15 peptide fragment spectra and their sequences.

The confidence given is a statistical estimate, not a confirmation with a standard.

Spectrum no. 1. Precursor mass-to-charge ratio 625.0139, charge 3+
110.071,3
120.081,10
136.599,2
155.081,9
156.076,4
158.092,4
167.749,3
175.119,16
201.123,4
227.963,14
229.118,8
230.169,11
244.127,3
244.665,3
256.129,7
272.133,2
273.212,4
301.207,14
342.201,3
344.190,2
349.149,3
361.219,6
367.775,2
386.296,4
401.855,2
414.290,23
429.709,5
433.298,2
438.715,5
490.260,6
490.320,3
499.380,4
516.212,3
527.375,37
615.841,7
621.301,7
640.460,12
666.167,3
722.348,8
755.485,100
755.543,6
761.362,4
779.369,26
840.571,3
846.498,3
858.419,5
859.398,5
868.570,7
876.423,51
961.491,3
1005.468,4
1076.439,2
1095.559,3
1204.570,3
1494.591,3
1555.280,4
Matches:
* [TMT6plex]-AILLDLEPGTMESVR, very high
Explained peaks: int(PG) (155.081), y1-NH3 (158.092), y1 (175.119), int(LD-CO) (201.123), int(LD) (229.118), intact tag (230.169), int(PGT) (256.129), a1 (273.212), b1 (301.207), int(LLD) (342.201), y3-NH3 (344.190), y3 (361.219), a2 (386.296), b2 (414.290), y8-H2O^2 (429.709), y8^2 (438.715), y4 (490.260), a3 (499.380), int(PGTME) (516.212), b3 (527.375), y5 (621.301), b4 (640.460), y6 (722.348), b5 (755.485), y7-H2O (761.362), y7 (779.369), a6 (840.571), y8-H2O (858.419), y8-NH3 (859.398), b6 (868.570), y8 (876.423), y9 (1005.468)

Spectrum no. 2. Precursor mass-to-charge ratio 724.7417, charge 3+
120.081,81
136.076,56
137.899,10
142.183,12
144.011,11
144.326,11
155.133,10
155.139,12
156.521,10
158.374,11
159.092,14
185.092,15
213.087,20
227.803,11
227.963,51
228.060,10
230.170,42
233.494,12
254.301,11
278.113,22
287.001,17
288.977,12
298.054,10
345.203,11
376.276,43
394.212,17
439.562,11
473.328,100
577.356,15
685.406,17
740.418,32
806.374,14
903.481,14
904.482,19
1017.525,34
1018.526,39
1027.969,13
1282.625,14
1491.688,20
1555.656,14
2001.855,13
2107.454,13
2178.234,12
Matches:
* [TMT6plex]-FLSYYNLFPIPDPK[TMT6plex], very high
Explained peaks: immonium F (120.081), immonium Y (136.076), int(PD-CO) (185.092), int(PD) (213.087), intact tag (230.170), int(YN) (278.113), y1 (376.276), y2 (473.328), b3 (577.356), y4 (685.406), b4 (740.418), b5 (903.481), b6 (1017.525), b6 M+1 (1018.526)

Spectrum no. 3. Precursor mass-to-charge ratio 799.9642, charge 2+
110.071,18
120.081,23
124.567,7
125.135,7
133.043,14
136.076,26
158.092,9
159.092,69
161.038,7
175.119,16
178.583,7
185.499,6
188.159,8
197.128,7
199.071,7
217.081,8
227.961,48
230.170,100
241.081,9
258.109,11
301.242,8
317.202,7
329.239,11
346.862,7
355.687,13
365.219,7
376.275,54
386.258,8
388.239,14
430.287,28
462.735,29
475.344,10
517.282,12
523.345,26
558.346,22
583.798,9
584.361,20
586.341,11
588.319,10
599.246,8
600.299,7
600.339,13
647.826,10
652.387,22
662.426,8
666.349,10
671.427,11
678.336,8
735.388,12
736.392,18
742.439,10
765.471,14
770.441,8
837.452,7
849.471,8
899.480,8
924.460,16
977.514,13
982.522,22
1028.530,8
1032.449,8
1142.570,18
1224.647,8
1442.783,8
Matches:
* [TMT6plex]-SAEAFLEFVK[TMT6plex], very high
Explained peaks: immonium F (120.081), intact tag (230.170), b1 (317.202), y1 (376.275), b2 (388.239), y2 (475.344), b3 (517.282), b4 (588.319), b5 (735.388), b7 (977.514)

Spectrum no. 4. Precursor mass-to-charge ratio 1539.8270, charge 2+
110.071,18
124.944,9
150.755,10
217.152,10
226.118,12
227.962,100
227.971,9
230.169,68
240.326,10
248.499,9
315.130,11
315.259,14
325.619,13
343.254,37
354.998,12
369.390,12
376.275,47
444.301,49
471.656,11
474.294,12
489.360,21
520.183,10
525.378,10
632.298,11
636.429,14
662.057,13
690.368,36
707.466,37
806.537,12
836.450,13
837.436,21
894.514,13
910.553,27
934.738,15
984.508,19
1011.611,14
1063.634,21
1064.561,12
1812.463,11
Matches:
* [TMT6plex]-LTPQQLTGEDEFDQAIAEGVAFIK[TMT6plex], high
Explained peaks: intact tag (230.169), int(DQA) (315.130), a1 (315.259), b1 (343.254), y1 (376.275), b2 (444.301), y2 (489.360), y3 (636.429), y4 (707.466), y5 (806.537), b6 (910.553), b7 (1011.611), y8 (1063.634)

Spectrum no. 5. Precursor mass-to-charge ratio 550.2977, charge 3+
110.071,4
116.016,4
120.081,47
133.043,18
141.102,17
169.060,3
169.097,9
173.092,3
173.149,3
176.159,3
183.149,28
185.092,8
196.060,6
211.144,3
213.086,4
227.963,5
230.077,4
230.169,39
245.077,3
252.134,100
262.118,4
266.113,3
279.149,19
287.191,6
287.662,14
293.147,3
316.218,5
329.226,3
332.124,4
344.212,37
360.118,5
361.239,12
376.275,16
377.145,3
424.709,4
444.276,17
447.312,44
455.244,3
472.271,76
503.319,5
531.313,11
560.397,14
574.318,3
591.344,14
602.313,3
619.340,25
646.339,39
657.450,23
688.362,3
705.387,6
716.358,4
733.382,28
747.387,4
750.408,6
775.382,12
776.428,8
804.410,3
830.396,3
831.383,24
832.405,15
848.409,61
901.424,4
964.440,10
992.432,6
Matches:
* [TMT6plex]-GPFDEGC[Carbamidomethyl]PIAK[TMT6plex], very high
Explained peaks: immonium F (120.081), immonium C(cam) (133.043), intact tag (230.169), b1 (287.191), y4^2 (329.226), y1 (376.275), y2 (447.312), a3 (503.319), b3 (531.313), y3 (560.397), b4 (646.339), y4 (657.450), a5 (747.387), b5 (775.382), a6 (804.410), b6 (832.405), a7 (964.440), b7 (992.432)

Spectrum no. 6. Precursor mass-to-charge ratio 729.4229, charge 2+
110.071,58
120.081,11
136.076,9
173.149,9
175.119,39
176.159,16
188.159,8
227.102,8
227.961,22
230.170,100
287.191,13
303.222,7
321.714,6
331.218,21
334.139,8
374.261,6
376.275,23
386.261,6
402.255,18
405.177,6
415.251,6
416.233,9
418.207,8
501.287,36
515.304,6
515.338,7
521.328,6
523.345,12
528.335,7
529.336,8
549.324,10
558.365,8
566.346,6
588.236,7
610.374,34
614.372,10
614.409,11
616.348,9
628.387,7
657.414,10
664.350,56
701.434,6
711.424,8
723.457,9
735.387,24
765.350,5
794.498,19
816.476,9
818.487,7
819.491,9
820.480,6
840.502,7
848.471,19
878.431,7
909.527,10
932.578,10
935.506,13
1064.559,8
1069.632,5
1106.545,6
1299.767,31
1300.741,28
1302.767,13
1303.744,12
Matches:
* [TMT6plex]-TAFDAISFK[TMT6plex], very high
Explained peaks: immonium F (120.081), intact tag (230.170), a1 (303.222), b1 (331.218), int(AFD) (334.139), a2 (374.261), y1 (376.275), b2 (402.255), int(AFDA) (405.177), a3 (521.328), y2 (523.345), b3 (549.324), y3 (610.374), b4 (664.350), y4 (723.457), b5 (735.387), y5 (794.498), a6 (820.480), b6 (848.471), y6 (909.527), b7 (935.506), b8-H2O (1064.559)

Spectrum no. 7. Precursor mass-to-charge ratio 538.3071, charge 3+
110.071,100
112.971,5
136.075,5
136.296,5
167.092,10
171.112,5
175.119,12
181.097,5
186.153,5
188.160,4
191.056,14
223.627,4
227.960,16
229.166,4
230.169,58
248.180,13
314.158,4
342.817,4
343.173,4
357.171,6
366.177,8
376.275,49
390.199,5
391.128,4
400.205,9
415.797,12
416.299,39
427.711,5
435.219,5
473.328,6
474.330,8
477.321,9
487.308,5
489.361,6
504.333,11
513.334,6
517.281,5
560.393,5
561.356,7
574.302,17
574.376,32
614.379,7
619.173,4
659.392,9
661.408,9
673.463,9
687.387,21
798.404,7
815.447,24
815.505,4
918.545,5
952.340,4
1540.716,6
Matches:
* [TMT6plex]-SAEGLQHSPTK[TMT6plex], very high
Explained peaks: immonium H (110.071), int(GL) (171.112), intact tag (230.169), y1 (376.275), y2 (477.321), b3 (517.281), b4 (574.302), y3 (574.376), a5 (659.392), y4 (661.408), b5 (687.387), b6 (815.447)

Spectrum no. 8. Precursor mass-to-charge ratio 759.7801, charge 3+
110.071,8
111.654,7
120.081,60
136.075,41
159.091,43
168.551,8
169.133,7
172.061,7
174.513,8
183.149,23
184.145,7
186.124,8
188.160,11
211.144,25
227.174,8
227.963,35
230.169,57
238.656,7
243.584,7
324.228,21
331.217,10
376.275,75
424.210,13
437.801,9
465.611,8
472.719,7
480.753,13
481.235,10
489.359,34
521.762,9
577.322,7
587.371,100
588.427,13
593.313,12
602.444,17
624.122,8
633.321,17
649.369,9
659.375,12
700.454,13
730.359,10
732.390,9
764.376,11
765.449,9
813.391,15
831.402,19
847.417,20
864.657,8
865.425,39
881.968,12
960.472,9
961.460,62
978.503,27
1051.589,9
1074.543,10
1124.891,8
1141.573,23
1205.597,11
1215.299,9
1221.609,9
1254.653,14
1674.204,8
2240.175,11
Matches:
* [TMT6plex]-TFDGNTLYLPILLPNK[TMT6plex], very high
Explained peaks: immonium F (120.081), immonium Y (136.075), intact tag (230.169), int(LPI) (324.228), b1 (331.217), y1 (376.275), y3 (587.371), b3 (593.313), y4 (700.454), b5 (764.376), b6-H2O (847.417), b6 (865.425), b7 (978.503), b8 (1141.573), b9 (1254.653)

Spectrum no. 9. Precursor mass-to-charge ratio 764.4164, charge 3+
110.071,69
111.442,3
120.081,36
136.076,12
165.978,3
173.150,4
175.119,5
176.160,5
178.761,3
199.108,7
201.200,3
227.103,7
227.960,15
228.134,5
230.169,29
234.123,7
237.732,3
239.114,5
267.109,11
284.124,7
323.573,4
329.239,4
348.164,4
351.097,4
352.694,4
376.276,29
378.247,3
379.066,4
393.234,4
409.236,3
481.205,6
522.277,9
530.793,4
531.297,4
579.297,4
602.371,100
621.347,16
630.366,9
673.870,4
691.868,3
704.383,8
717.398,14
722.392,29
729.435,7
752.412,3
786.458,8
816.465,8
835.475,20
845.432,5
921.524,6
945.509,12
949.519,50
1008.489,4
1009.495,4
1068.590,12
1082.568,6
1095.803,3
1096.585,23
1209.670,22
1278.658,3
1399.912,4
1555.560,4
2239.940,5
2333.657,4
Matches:
* [TMT6plex]-YEVTLNFLHEVDPEK[TMT6plex], very high
Explained peaks: immonium H (110.071), immonium F (120.081), immonium Y (136.076), int(PE-CO) (199.108), int(PE) (227.103), int(LN) (228.134), intact tag (230.169), int(HE-CO) (239.114), int(HE) (267.109), y1 (376.276), b1 (393.234), int(HEVD) (481.205), b2 (522.277), y3 (602.371), b3 (621.347), b9^2 (673.870), b4-H2O (704.383), y4 (717.398), b4 (722.392), y5 (816.465), b5 (835.475), b12^2 (845.432), a6 (921.524), y6 (945.509), b6 (949.519), a7 (1068.590), y7 (1082.568), b7 (1096.585), b8 (1209.670)

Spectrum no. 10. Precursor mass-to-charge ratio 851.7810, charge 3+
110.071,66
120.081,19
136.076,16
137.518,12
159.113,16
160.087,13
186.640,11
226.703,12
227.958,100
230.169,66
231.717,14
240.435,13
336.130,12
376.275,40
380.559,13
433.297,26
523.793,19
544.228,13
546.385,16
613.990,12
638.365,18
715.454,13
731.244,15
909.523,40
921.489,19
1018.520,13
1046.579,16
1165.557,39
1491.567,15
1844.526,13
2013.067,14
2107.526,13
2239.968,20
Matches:
* [TMT6plex]-IGTGFTDEDLQTHSEFLGK[TMT6plex], high
Explained peaks: immonium H (110.071), immonium F (120.081), intact tag (230.169), y1 (376.275), y2 (433.297), y7^2 (523.793), y3 (546.385), y6 (909.523), b7 (921.489), y7 (1046.579), b9 (1165.557)

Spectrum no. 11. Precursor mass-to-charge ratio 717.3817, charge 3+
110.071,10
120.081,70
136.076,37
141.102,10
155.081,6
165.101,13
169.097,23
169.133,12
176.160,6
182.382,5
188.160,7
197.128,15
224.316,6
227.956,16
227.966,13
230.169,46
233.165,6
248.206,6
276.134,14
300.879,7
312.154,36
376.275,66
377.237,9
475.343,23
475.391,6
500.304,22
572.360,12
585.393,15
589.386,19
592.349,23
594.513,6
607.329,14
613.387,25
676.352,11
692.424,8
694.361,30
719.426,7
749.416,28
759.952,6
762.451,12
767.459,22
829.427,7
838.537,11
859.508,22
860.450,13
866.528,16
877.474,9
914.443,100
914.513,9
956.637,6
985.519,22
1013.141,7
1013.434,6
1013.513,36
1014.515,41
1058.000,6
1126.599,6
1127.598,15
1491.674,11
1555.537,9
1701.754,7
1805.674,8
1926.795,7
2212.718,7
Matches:
* [TMT6plex]-FTESYGVIFQC[Carbamidomethyl]NVK[TMT6plex], very high
Explained peaks: immonium F (120.081), immonium Y (136.076), intact tag (230.169), int(FQ) (276.134), y1 (376.275), b1 (377.237), y2 (475.343), y3-NH3 (572.360), y3 (589.386), b3 (607.329), b4-H2O (676.352), b4 (694.361), y4 (749.416), y5-NH3 (860.450), y5 (877.474), b6 (914.443), a7 (985.519), b7 (1013.513), b7 M+1 (1014.515), b8 (1126.599)

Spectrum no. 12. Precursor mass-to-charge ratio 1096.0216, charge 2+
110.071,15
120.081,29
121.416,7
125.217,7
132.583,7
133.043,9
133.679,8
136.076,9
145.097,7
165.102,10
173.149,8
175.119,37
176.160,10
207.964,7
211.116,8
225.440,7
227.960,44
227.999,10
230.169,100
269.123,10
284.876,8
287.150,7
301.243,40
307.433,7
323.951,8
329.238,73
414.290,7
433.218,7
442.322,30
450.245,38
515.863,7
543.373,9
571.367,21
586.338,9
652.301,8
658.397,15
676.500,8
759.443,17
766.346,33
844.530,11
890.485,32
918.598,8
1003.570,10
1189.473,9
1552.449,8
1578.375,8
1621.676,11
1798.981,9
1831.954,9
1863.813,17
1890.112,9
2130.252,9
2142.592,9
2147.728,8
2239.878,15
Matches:
* [TMT6plex]-VLESTMIC[Carbamidomethyl]FDNSDFQR, very high
Explained peaks: immonium F (120.081), immonium C(cam) (133.043), y1 (175.119), intact tag (230.169), a1 (301.243), b1 (329.238), y3-NH3 (433.218), b2 (442.322), y3 (450.245), a3 (543.373), b3 (571.367), y5 (652.301), b4 (658.397), b5 (759.443), y6 (766.346), b6 (890.485), b7 (1003.570)

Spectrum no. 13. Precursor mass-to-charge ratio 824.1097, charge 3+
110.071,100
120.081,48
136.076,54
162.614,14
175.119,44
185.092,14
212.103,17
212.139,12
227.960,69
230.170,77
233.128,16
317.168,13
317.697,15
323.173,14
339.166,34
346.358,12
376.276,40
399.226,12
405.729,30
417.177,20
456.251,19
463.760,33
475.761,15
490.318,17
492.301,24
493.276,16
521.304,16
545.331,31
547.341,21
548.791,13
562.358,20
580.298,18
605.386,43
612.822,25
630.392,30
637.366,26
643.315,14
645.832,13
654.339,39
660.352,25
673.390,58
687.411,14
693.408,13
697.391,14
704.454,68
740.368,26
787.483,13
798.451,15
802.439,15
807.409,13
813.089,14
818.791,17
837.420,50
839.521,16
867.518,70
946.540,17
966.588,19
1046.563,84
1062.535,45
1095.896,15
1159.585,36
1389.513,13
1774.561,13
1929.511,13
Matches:
* [TMT6plex]-MIAQHTGQQTVPFGDAVIATR, very high
Explained peaks: immonium H (110.071), immonium F (120.081), y1 (175.119), intact tag (230.170), int(DAVI) (399.226), b5^2 (405.729), int(PFGD) (417.177), b6^2 (456.251), b7-H2O^2 (475.761), b3 (545.331), b8^2 (548.791), b9^2 (612.822), y6 (630.392), b10-H2O^2 (654.339), b4 (673.390), y8 (802.439), y10 (1046.563)

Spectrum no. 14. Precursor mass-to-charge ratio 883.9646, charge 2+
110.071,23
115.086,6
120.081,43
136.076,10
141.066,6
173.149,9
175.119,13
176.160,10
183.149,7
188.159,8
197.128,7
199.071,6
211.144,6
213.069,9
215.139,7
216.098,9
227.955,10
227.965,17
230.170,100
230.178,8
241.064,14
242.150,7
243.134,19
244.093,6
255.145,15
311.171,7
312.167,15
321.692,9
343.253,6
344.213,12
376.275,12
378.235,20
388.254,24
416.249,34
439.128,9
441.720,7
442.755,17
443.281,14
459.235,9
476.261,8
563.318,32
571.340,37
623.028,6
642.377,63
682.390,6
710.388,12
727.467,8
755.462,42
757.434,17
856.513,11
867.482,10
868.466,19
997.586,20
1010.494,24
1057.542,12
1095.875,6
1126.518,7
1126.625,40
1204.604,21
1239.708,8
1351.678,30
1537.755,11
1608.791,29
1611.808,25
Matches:
* [TMT6plex]-WFFGDQPIAFGPR, very high
Explained peaks: immonium F (120.081), y1 (175.119), intact tag (230.170), y2-NH3 (255.145), y3-NH3 (312.167), a1 (388.254), b1 (416.249), y4-NH3 (459.235), y4 (476.261), b2 (563.318), a3 (682.390), b3 (710.388), y7 (757.434), y8-NH3 (868.466), b6 (1010.494), y10 (1057.542), y11 (1204.604), y12 (1351.678)

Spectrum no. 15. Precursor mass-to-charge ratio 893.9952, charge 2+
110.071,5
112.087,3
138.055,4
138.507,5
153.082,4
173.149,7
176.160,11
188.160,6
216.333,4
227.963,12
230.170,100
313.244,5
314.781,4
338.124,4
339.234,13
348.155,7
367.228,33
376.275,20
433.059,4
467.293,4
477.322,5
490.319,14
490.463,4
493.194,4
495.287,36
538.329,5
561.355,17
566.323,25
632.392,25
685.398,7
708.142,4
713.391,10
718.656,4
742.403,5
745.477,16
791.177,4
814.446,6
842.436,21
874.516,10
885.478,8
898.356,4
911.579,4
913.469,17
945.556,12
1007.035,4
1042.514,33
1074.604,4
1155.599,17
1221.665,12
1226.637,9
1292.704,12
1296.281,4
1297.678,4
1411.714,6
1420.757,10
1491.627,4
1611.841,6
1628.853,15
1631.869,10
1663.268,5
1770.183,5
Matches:
* [TMT6plex]-HQAFEAEIAANK[TMT6plex], very high
Explained peaks: immonium H (110.071), intact tag (230.170), a1 (339.234), int(AFE) (348.155), b1 (367.228), y1 (376.275), a2 (467.293), y2 (490.319), b2 (495.287), a3 (538.329), y3 (561.355), b3 (566.323), y4 (632.392), a4 (685.398), b4 (713.391), y5 (745.477), b5 (842.436), y6 (874.516), precursor-NH3^2 (885.478), b6 (913.469), y7 (945.556), b7 (1042.514), y8 (1074.604), b8 (1155.599), y9 (1221.665), b9 (1226.637), y10 (1292.704), b10 (1297.678), b11 (1411.714), y11 (1420.757)

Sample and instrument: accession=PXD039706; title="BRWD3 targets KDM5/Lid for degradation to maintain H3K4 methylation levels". Species of origin: Drosophila melanogaster. The study asks how the Cul4-DDB1 substrate receptor BRWD3 controls H3K4 methylation in Drosophila. Anti-HA immunoprecipitates from embryos expressing BRWD3-HA and from Oregon-R control embryos (three biological replicates each) were TMT-labelled, pooled and analysed together to find BRWD3 interactors. Recorded for this sample: material: embryos; time: 18-24 h after egg laying; extract: anti-HA immunoprecipitation; mixed conditions: BRWD3-HA IP and Oregon-R control IP, 3 replicates each. The digestion used trypsin. MS2 spectra: HCD, acquired on Orbitrap Fusion.